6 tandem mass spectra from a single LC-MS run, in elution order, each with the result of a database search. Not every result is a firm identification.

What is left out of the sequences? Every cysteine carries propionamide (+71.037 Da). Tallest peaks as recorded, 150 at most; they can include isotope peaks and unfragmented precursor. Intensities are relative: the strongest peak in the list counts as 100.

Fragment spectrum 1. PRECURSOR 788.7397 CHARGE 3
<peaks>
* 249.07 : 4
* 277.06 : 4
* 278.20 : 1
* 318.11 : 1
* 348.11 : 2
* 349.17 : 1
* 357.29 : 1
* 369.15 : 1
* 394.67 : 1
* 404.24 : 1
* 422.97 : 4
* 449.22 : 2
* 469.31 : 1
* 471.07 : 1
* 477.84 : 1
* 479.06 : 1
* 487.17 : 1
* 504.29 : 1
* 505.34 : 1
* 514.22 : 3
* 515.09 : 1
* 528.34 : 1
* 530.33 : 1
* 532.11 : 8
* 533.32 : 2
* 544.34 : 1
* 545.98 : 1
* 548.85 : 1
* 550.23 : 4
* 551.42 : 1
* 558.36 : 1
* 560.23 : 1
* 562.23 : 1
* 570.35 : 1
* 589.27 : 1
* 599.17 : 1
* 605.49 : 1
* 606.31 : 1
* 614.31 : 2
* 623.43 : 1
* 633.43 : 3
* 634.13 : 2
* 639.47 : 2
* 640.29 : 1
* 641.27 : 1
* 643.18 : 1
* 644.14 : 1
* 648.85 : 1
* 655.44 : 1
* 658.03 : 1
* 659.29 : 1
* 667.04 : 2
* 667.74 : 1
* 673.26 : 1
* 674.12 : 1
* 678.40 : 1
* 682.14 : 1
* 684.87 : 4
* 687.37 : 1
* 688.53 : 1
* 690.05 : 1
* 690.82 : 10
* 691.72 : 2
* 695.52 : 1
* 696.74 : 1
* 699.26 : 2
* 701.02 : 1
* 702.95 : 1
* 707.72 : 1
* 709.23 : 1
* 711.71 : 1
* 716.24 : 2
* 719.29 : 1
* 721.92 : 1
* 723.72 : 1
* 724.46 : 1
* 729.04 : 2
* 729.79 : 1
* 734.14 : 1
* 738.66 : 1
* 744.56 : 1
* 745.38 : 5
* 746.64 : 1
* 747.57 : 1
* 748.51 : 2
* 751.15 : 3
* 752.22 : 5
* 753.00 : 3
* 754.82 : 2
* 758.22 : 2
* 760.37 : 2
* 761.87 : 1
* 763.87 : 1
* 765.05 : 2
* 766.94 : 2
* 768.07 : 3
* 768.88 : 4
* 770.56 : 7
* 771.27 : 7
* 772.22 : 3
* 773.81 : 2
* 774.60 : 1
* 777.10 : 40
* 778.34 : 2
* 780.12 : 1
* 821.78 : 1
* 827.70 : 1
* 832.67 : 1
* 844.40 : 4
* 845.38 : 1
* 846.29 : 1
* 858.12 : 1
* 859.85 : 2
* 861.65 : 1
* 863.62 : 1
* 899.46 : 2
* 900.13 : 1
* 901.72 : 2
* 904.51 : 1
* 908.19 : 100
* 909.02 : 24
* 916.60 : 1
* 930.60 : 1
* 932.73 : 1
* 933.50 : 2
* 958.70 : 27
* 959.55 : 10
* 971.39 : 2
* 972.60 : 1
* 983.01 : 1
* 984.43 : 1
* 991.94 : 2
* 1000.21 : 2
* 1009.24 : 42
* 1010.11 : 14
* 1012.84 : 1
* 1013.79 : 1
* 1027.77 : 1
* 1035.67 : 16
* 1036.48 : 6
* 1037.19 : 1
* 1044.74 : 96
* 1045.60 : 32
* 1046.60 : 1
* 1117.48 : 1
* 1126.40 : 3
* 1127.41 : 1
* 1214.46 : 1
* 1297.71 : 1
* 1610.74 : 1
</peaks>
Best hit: no reliable match
Measured neutral mass: 2363.197 Da

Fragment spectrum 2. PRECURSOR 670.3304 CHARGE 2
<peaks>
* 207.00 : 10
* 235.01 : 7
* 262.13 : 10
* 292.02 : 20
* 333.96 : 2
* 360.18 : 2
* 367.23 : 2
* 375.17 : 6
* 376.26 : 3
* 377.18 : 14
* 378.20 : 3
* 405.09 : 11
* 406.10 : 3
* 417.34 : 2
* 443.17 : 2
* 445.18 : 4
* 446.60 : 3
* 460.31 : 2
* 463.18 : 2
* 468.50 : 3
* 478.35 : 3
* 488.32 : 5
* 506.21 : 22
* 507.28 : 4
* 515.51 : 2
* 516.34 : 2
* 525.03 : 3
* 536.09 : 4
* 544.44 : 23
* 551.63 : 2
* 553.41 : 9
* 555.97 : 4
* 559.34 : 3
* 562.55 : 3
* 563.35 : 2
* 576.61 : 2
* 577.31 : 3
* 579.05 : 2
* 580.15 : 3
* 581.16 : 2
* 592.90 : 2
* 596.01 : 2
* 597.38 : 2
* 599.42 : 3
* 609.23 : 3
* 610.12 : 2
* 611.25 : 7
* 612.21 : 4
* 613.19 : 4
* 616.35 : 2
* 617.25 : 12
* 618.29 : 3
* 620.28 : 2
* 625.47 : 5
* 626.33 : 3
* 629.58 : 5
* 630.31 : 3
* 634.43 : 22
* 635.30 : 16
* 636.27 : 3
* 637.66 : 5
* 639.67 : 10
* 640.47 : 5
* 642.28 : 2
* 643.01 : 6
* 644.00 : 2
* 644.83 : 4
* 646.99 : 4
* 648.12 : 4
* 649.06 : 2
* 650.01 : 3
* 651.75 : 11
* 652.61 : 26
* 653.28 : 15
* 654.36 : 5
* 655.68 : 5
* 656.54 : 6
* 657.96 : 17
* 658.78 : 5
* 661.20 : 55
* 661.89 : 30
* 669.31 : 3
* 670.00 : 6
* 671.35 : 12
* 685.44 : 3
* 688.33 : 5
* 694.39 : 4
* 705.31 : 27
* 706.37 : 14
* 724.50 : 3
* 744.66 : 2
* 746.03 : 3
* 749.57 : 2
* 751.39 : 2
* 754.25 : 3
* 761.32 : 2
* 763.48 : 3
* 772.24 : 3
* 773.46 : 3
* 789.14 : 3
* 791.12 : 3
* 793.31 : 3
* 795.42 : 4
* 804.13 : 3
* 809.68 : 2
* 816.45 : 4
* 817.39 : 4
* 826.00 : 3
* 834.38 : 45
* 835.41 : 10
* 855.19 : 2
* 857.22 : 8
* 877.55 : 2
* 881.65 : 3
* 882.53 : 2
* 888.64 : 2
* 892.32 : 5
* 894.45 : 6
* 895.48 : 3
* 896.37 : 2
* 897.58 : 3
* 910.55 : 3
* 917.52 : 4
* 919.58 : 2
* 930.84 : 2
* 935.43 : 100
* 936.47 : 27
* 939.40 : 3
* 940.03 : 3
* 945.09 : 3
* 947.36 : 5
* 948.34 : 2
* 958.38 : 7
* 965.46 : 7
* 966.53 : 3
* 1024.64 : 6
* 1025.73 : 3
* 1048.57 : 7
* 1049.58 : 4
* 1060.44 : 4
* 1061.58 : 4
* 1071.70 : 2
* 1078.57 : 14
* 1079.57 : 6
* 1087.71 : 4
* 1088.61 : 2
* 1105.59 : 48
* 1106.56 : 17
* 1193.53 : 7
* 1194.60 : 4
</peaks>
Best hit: AYGLTEAQMLDK, almost certain, 99%
Theoretical neutral mass: 1338.6490 Da
Measured neutral mass: 1338.646 Da
Assignments: y_8 at 935.43 | precursor-H2O++ at 661.20 | y_10 at 1105.59 | y_7 at 834.38 | y_8 isotope at 936.47 | y_6 at 705.31 | y_10-H2O++ at 544.44 | y_4 or b_5 at 506.21 | y_5 at 634.43 | b_3 at 292.02 | y_10 isotope at 1106.56 | b_10 at 1078.57 | a_4 at 377.18 | b_7 at 706.37 | b_6-H2O or y_5-NH3 at 617.25 | b_4 at 405.09 | y_7 isotope at 835.41 | a_2 at 207.00 | y_2 at 262.13 | y_10++ at 553.41 | b_9 at 965.46 | b_11 at 1193.53 | y_9 at 1048.57 | b_2 at 235.01 | y_3 at 375.17 | b_10 isotope at 1079.57 | y_9 isotope at 1049.58 | b_11 isotope at 1194.60 | b_4 isotope at 406.10 | b_9 isotope at 966.53

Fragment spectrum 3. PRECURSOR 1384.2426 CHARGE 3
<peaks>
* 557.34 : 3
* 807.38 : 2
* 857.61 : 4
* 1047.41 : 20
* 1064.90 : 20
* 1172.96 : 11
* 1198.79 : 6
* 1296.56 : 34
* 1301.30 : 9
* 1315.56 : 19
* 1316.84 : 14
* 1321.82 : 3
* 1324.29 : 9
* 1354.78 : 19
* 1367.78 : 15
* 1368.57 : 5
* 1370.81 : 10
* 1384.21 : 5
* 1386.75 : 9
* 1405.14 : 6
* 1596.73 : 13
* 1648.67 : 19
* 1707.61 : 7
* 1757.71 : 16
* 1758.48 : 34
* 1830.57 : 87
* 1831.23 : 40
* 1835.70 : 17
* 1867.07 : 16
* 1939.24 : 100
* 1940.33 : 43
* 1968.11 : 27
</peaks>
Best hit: unknown
Measured neutral mass: 4149.706 Da

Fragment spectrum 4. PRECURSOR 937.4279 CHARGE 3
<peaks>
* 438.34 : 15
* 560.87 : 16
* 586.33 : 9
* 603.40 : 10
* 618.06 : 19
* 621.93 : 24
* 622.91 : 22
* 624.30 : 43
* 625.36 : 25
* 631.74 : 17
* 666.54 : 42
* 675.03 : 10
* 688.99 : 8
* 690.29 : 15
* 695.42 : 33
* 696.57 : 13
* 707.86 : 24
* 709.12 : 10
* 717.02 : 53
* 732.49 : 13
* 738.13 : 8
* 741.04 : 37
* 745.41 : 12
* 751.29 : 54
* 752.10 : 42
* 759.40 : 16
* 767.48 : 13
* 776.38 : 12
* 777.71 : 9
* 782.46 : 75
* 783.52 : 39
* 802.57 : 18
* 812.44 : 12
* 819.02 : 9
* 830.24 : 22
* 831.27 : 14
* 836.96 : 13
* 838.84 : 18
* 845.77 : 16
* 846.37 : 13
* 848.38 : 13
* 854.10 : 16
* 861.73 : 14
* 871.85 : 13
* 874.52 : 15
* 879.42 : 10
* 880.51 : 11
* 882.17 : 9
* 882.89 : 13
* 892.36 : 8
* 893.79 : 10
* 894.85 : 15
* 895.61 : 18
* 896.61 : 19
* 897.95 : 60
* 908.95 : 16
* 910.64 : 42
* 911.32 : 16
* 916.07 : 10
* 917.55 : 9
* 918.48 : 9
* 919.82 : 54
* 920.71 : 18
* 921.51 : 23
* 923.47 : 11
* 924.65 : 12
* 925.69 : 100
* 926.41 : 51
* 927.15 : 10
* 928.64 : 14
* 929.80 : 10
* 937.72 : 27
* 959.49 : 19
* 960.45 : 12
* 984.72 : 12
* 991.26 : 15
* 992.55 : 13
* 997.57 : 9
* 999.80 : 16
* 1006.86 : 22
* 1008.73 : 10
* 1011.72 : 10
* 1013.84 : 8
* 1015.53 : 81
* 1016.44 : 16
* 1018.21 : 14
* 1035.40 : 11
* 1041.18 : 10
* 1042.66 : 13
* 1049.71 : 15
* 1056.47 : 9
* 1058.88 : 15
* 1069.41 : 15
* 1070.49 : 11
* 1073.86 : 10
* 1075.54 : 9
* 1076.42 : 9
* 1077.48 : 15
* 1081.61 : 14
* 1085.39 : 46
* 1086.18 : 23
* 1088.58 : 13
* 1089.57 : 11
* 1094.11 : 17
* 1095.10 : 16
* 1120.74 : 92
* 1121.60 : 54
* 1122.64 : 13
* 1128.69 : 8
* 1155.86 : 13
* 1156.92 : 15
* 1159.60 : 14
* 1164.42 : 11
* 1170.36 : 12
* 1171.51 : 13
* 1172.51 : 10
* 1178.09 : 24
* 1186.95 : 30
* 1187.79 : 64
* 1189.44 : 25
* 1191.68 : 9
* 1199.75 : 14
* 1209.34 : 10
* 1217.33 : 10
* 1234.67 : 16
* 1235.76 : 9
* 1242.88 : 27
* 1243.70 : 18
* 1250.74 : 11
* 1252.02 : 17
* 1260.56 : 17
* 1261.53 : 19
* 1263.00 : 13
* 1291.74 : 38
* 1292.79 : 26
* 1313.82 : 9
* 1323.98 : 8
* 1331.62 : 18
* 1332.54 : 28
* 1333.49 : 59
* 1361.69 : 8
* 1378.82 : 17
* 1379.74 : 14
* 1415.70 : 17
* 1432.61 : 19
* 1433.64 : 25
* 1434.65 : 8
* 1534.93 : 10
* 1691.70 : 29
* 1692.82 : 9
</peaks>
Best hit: M(+15.99)STYM(+15.99)LAEETAATSGNPQLSAWQYK, almost certain, 99%
Theoretical neutral mass: 2809.2575 Da
Measured neutral mass: 2809.262 Da
Assignments: y_9 at 1120.74 | y_6 at 782.46 | y_9 isotope at 1121.60 | b_14-H2O++ at 751.29 | b_13++ at 717.02 | y_17++ at 926.41 | y_4 at 624.30 | b_12++ at 666.54 | y_6 isotope at 783.52 | y_11 at 1291.74 | y_5 at 695.42 | y_11 isotope at 1292.79 | b_8 at 959.49 | b_13 at 1432.61 | y_7 at 895.61 | b_12 at 1331.62 | b_11 at 1260.56 | y_12 at 1378.82 | b_21++ at 1094.11 | b_6 at 759.40 | y_10 at 1234.67 | y_3 at 438.34 | y_18++ at 991.26 | y_12 isotope at 1379.74 | y_5 isotope at 696.57 | b_9 at 1088.58 | b_10-H2O at 1171.51 | b_7-H2O at 812.44 | b_8 isotope at 960.45 | b_9 isotope at 1089.57 | b_10-H2O isotope at 1172.51 | y_10 isotope at 1235.76

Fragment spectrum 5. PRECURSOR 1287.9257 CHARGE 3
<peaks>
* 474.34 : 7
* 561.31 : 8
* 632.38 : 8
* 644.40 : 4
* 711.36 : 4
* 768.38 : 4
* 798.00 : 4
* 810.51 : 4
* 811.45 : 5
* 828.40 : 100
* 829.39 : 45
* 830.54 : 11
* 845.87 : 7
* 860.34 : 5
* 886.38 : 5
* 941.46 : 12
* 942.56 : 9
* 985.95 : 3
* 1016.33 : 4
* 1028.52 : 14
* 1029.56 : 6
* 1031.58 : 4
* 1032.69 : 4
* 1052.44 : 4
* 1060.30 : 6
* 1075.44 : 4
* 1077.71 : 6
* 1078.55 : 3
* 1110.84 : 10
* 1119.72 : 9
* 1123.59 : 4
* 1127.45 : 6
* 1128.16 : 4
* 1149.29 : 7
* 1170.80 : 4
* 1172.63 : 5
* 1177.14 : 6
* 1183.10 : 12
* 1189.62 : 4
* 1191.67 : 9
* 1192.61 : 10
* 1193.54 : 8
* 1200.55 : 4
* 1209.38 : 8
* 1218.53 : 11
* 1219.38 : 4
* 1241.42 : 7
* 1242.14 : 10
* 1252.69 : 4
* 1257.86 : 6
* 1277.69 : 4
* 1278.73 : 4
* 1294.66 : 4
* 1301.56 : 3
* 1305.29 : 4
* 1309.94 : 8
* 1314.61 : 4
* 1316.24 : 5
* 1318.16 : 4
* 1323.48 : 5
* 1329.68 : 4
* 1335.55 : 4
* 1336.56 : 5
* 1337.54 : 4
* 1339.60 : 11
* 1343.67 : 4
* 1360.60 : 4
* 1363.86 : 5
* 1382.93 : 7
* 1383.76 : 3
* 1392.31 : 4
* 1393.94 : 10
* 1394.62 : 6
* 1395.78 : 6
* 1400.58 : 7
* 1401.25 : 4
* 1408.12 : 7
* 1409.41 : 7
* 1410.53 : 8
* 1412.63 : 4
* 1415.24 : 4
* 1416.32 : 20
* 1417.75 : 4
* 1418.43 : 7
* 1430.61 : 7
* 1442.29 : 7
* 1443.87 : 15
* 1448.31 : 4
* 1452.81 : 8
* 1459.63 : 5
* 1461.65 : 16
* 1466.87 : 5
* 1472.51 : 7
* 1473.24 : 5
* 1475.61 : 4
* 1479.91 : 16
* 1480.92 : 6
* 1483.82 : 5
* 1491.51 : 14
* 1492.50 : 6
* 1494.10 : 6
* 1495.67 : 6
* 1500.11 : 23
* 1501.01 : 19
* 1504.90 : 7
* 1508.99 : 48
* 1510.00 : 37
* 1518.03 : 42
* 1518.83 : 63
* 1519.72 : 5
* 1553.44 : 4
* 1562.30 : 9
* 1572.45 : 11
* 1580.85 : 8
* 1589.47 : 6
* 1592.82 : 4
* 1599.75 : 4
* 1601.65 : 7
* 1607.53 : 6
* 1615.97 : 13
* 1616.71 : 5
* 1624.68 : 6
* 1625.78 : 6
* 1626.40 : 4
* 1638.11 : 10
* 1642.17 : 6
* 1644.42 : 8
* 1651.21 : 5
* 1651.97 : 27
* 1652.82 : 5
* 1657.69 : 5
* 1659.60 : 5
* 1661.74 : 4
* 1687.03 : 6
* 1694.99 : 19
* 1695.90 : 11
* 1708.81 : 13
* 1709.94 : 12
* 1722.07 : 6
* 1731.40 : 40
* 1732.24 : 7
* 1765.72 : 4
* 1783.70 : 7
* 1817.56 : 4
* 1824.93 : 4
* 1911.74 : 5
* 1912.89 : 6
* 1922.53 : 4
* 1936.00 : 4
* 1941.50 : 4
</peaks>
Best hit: ASGGEPLEYQWYKDGTEIEGATSNSYSIPVASPSDR, highly likely, 90%
Theoretical neutral mass: 3860.7653 Da
Measured neutral mass: 3860.755 Da
Assignments: y_8 at 828.40 | y_8 isotope at 829.39 | b_28++ at 1518.03 | b_32++ at 1694.99 | y_27++ at 1479.91 | y_10 at 1028.52 | y_17 at 1708.81 | b_30++ at 1615.97 | b_22-H2O++ at 1183.10 | y_9 at 941.46 | y_17 isotope at 1709.94 | b_11 at 1218.53 | y_11 at 1191.67 | y_22++ at 1119.72 | y_5 at 561.31 | y_6 at 632.38 | b_17 isotope at 1912.89 | b_14 at 1624.68 | y_10 isotope at 1029.56 | y_23++ at 1177.14 | b_17 at 1911.74 | b_9-H2O at 886.38 | b_31++ at 1651.21 | b_11 isotope at 1219.38 | y_12 at 1278.73 | b_11-H2O at 1200.55 | b_16-NH3 at 1765.72

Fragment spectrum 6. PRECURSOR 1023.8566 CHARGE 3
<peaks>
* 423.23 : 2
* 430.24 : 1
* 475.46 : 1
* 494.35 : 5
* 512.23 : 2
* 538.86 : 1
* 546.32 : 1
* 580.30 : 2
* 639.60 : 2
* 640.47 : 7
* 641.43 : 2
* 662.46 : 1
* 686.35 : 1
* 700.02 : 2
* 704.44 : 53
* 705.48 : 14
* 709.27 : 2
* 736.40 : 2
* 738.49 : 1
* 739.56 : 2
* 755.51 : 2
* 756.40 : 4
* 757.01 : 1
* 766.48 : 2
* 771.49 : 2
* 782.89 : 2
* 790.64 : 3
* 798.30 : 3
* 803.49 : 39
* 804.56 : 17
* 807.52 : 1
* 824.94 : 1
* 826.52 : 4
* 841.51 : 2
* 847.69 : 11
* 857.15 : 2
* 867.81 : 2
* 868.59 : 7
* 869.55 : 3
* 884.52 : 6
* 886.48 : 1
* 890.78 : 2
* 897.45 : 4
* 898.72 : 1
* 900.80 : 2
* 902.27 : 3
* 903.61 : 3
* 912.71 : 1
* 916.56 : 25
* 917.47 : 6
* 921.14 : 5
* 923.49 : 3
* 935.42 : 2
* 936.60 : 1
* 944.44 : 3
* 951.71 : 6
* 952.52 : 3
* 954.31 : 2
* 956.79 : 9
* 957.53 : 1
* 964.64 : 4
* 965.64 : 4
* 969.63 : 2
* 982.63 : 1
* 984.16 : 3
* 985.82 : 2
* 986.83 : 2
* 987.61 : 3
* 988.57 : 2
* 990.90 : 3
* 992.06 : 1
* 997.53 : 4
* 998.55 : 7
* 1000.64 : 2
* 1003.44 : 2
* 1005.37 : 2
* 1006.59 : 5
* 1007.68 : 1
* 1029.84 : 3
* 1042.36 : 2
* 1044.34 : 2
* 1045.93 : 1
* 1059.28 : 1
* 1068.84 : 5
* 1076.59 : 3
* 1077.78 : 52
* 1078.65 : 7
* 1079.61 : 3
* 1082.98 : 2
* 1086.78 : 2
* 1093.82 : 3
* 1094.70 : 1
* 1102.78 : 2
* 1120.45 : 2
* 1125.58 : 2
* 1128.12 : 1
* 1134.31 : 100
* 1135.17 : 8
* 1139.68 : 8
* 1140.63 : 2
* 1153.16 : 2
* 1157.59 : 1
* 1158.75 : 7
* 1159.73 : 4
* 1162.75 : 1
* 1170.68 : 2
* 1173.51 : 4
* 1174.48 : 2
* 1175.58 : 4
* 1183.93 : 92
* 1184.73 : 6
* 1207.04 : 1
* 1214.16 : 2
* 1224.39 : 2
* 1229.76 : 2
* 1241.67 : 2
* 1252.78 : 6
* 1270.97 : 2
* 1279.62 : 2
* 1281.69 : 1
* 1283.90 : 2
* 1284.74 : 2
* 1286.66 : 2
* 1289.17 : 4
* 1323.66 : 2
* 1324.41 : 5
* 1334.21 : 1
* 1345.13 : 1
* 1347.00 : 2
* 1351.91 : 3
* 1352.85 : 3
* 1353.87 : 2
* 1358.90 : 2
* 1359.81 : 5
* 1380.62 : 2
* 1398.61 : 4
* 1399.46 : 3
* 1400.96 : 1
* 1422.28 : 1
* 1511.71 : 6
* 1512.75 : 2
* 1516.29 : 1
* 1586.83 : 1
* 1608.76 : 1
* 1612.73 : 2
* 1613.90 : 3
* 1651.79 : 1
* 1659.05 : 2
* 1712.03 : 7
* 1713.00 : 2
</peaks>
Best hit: LPQGVEM(+15.99)IMPGDNITVEAELIVPIAM(+15.99)EK, about even, 55% / LPQGVEMIM(+15.99)PGDNITVEAELIVPIAM(+15.99)EK, less likely, 35%
Measured neutral mass: 3068.548 Da
Assignments, taking the likeliest candidate: b_21++ at 1134.31 | b_22++ at 1183.93 | y_6 at 704.44 | b_20++ at 1077.78 | y_7 at 803.49 | y_8 at 916.56 | y_7 isotope at 804.56 | y_6 isotope at 705.48 | b_16-H2O++ at 847.69 | b_18++ at 956.79 | y_10 at 1158.75 | b_9-NH3 at 998.55 | b_16 at 1712.03 | b_14 at 1511.71 | b_8 at 884.52 | y_8 isotope at 917.47 | b_17++ at 921.14 | y_4 at 494.35 | b_14++ at 756.40 | b_9-H2O at 997.53 | b_13 at 1398.61 | y_10 isotope at 1159.73 | a_9 at 987.61 | b_13 isotope at 1399.46 | y_12 at 1358.90 | b_16 isotope at 1713.00 | b_15 at 1612.73 | b_14 isotope at 1512.75

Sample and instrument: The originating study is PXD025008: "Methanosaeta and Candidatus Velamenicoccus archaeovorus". The sample: run type: fraction series; organism: Methanosaeta and Candidatus Velamenicoccus archaeovorus (enrichment culture); material: cells; medium: methanogenic medium with limonene as carbon source; fraction: gel slice 01. Cleaved with trypsin. Instrument: LTQ Orbitrap Velos; fragmentation: CID. Fragment tolerance: 0.5 m/z.